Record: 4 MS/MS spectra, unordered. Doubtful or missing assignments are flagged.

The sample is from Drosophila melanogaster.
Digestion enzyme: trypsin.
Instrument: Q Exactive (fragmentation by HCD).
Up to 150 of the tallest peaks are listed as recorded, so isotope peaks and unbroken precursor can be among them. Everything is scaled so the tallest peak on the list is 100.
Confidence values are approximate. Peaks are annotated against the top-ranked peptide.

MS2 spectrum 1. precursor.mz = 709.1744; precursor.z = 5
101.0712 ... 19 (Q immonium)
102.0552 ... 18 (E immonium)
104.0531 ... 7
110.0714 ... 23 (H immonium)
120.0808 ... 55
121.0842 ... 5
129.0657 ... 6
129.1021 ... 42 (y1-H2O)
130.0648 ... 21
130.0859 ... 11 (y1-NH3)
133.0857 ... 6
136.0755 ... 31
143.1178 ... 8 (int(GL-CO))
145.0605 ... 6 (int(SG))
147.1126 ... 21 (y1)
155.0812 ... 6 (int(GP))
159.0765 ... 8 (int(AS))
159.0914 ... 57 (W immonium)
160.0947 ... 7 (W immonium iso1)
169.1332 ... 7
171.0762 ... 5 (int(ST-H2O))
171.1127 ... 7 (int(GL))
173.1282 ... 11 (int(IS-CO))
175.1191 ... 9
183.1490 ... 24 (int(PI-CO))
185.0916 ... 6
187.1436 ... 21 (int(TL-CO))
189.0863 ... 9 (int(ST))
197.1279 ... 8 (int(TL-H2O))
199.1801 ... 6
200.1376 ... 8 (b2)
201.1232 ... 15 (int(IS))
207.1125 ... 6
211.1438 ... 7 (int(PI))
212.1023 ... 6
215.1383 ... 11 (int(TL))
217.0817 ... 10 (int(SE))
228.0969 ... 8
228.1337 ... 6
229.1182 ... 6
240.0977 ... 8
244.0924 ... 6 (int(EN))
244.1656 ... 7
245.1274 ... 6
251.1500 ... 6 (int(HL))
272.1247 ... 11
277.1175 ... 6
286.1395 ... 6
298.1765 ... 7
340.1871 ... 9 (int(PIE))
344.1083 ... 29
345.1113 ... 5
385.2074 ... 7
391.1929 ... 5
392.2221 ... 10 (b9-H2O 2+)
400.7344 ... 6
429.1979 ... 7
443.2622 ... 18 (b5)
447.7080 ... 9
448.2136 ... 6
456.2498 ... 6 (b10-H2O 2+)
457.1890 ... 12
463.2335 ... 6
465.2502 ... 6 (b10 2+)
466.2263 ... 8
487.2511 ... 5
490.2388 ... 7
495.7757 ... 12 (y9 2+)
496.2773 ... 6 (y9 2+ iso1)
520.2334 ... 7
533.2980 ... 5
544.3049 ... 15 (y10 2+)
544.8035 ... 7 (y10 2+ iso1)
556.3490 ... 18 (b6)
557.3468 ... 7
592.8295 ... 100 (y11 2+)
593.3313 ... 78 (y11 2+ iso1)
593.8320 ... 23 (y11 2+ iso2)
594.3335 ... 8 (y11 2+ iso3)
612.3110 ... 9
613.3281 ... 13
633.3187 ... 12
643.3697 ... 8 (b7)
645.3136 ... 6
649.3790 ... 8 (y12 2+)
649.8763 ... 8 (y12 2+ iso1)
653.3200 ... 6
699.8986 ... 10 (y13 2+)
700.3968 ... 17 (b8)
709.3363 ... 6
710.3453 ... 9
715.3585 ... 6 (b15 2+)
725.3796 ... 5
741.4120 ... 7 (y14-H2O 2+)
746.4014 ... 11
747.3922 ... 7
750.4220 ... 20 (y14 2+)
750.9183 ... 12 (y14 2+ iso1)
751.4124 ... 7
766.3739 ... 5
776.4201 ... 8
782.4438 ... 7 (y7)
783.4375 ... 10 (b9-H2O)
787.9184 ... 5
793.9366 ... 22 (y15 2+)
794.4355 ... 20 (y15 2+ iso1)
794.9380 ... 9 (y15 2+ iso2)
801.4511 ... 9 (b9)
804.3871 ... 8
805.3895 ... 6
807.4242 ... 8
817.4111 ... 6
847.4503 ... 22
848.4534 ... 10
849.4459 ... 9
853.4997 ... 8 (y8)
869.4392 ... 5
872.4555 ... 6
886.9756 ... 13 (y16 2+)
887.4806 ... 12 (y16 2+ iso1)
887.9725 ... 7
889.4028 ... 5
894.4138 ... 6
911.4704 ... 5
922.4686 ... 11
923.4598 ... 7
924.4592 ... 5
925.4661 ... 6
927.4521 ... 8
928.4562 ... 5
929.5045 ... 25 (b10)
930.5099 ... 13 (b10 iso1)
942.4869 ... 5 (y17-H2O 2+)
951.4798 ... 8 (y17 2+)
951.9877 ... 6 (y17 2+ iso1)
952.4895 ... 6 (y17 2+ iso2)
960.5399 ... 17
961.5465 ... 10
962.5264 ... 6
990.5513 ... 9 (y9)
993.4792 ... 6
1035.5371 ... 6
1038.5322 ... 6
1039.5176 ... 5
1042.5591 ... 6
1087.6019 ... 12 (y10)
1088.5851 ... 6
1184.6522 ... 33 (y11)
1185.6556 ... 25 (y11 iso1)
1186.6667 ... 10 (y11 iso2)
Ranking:
* KASGVISGTQLSENGPIEWSTTLPPHAHLSQGLK as its M+1 isotope [medium, 65%]
* KASGVISGTQLSEN(deam)GPIEWSTTLPPHAHLSQGLK [very low, 35%]
Either deamidation, or the instrument picked a heavier isotope.
Protein match: SD10041p (IKKepsilon, Q86PE7)
Protein positions: 243-276

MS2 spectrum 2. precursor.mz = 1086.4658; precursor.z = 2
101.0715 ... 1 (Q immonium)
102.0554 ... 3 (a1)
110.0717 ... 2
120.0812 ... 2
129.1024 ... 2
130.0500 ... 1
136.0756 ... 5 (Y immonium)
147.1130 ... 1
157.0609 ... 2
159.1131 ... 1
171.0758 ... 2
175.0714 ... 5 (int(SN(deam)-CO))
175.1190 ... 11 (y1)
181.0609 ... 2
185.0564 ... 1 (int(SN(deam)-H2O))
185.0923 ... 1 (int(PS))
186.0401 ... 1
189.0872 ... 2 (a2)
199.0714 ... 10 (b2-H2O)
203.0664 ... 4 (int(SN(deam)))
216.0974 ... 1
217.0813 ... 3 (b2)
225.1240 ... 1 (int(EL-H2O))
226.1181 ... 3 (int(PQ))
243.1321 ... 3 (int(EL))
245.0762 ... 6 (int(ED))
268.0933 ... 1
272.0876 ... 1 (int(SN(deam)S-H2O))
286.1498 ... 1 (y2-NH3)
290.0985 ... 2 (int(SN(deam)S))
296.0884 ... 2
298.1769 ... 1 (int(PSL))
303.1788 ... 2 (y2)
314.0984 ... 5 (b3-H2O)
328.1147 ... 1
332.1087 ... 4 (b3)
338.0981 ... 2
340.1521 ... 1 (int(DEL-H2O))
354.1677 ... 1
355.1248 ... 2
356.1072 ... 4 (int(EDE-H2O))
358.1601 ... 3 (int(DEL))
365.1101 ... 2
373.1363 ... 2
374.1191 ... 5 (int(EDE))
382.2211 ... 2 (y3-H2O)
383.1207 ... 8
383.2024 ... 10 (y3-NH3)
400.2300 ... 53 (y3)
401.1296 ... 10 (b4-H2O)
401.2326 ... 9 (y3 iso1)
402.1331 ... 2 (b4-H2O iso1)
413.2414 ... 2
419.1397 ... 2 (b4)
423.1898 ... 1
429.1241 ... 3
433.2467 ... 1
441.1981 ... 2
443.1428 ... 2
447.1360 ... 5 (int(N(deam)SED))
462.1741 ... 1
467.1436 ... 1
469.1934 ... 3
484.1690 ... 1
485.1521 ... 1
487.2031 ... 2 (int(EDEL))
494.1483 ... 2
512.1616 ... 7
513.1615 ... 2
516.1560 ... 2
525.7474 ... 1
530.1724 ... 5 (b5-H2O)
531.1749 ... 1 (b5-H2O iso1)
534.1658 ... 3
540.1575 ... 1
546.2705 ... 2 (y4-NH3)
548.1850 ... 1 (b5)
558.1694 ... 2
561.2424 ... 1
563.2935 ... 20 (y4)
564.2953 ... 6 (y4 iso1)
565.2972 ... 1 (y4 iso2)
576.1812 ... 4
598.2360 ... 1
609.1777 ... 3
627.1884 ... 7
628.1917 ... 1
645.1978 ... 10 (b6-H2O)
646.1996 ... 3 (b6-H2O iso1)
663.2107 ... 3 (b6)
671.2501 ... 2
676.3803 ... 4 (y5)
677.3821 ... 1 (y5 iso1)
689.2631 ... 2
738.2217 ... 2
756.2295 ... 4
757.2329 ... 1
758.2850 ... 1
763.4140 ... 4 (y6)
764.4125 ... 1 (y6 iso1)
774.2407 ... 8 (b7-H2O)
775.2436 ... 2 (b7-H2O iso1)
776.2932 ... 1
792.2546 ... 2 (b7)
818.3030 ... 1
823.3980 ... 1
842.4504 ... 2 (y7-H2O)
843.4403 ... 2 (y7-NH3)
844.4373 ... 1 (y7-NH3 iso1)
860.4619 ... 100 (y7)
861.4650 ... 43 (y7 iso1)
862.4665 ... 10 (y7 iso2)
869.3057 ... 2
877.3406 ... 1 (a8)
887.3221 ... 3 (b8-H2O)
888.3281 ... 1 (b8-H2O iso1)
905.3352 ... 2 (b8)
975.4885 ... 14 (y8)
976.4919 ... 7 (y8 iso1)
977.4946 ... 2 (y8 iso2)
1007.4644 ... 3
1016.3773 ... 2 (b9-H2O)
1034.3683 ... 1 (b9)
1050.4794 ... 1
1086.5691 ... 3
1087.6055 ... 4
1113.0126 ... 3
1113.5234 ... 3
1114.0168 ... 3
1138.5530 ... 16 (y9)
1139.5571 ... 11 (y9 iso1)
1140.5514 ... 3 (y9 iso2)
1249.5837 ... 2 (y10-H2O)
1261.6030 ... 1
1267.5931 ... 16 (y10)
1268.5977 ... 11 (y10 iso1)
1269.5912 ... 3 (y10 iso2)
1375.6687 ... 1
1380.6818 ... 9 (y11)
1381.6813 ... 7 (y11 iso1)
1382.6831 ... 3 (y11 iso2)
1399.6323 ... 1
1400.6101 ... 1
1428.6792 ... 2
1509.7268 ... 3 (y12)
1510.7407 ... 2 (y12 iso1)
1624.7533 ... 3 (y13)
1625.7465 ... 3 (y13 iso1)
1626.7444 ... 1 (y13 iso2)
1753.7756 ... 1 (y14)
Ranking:
* ESN(deam)SEDELEYDPSLYPQR [high, 99%]
Theoretical neutral mass: 2170.9179 Da
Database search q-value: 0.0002

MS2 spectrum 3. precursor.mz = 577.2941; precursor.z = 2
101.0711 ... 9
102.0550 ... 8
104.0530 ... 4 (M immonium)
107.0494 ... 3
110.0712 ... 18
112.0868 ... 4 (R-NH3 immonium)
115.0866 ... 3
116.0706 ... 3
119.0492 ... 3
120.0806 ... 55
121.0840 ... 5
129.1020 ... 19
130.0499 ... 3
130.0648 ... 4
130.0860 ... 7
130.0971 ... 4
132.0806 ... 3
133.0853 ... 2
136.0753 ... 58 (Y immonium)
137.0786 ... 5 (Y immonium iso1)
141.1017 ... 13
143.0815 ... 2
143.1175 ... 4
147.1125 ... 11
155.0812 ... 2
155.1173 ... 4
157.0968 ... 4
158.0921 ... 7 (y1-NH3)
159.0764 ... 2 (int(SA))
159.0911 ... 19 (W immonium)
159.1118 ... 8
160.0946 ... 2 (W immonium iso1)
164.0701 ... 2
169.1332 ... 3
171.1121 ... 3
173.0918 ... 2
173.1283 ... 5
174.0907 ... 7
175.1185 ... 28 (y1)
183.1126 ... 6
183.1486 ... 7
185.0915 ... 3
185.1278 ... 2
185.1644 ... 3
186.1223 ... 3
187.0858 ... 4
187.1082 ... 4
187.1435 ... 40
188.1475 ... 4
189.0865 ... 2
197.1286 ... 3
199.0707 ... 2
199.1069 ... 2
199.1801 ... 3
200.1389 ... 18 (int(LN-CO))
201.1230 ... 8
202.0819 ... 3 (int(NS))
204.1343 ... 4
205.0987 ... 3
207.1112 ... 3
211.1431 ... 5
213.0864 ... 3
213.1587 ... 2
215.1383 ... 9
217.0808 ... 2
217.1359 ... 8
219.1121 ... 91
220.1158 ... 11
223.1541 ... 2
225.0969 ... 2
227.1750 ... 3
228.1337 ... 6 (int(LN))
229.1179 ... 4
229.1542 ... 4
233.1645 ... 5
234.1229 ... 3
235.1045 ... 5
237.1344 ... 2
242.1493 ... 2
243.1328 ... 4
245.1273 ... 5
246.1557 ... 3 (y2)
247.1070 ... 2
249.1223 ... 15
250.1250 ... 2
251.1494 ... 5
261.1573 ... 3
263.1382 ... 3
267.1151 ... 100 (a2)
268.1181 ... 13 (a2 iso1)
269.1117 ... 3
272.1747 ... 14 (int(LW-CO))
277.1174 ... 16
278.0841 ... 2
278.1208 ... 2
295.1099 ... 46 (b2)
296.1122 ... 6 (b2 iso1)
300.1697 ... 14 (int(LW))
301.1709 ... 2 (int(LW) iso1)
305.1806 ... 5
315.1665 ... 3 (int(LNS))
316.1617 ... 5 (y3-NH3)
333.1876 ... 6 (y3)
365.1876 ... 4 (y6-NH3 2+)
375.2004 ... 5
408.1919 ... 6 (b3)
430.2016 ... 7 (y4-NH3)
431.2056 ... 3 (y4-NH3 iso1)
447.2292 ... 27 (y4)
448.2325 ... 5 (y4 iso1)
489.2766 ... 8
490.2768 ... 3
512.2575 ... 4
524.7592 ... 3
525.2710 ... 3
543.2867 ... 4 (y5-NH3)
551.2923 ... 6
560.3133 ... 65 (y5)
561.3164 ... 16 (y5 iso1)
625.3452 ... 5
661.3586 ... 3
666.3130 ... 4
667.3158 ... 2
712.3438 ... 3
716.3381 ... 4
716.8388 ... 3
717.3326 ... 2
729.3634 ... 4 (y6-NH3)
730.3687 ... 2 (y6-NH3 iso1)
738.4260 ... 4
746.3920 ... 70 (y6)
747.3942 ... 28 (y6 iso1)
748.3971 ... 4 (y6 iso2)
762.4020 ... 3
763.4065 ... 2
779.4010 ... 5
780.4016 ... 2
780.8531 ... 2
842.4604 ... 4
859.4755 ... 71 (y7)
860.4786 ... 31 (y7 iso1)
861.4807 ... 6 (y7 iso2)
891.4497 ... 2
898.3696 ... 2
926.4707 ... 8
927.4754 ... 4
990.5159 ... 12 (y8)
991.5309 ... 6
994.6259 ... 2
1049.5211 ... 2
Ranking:
* YMLWLNSAR [high, 99%]
Theoretical neutral mass: 1152.5750 Da
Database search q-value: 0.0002
Protein match: High mobility group protein D (HmgD, Q05783)
Protein positions: 12-20

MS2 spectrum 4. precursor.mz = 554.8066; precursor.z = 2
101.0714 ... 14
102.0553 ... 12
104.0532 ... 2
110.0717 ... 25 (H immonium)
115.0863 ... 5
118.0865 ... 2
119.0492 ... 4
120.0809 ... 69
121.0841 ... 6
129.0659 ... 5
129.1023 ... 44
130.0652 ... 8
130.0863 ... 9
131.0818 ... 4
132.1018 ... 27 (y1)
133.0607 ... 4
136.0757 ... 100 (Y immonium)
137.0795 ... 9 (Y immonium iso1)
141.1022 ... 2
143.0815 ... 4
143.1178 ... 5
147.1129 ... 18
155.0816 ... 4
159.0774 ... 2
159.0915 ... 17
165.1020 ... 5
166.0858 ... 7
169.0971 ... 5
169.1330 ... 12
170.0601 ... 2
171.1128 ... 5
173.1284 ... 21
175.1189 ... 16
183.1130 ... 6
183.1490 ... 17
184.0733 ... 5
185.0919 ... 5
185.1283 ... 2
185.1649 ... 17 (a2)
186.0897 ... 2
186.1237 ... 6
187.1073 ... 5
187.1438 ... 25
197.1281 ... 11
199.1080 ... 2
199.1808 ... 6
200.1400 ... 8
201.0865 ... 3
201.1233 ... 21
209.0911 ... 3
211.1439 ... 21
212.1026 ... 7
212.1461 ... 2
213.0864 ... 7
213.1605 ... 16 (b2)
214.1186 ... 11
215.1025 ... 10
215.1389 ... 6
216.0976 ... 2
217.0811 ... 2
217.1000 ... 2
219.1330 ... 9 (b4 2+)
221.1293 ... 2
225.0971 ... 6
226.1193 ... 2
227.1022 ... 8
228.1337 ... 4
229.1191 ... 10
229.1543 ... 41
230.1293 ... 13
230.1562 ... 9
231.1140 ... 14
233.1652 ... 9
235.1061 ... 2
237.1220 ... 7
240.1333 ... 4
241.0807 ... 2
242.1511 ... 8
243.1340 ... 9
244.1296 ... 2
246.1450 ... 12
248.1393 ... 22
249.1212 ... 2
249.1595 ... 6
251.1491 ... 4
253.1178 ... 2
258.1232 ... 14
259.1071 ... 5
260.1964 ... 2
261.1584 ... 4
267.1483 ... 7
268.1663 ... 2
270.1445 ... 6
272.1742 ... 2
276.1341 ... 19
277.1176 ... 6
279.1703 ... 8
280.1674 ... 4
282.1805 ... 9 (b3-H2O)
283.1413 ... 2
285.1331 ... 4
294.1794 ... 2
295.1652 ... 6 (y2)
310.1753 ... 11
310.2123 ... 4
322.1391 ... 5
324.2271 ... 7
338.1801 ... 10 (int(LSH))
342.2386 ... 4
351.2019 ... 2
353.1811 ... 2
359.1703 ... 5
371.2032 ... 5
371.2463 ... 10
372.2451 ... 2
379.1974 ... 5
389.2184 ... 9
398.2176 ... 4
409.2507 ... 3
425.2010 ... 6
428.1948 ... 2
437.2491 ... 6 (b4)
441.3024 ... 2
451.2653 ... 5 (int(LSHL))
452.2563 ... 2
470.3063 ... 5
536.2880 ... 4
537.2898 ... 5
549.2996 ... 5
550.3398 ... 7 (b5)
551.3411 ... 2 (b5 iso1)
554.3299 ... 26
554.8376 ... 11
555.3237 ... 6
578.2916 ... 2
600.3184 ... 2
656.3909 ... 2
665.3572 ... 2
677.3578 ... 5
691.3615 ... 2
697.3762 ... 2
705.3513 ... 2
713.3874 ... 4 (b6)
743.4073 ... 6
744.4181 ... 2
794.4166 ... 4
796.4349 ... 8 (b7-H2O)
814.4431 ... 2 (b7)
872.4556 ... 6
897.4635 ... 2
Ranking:
* VLSHLYTYL [medium, 75%]